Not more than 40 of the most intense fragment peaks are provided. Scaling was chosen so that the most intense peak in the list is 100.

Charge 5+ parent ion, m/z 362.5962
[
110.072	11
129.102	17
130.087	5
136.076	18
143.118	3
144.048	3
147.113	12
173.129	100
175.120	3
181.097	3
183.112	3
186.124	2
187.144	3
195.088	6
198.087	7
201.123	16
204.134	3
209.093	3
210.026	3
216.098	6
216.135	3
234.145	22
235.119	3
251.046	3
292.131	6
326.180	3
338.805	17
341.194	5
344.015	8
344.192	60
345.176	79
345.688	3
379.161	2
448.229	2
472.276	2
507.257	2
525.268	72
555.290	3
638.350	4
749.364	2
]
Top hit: NKPHVNVGTIGHVDHGK (probable)
Modifications: none; Error: +0.3 ppm; Matched intensity: 12%; Bond coverage: 6 of 16; Neutral mass: 1807.945 Da
Ion assignments: [(110.072, "imm(H)"), (129.102, "y1-H2O"), (130.087, "y1-NH3"), (147.113, "y1"), (186.124, "y2-H2O"), (204.134, "y2"), (341.194, "y3"), (345.688, "b6++"), (555.290, "y5"), (749.364, "y7")]

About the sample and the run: Cleaved with trypsin. What were the spectra measured on? Orbitrap Fusion. The software merged each recognised isotope cluster into one peak at charge 1.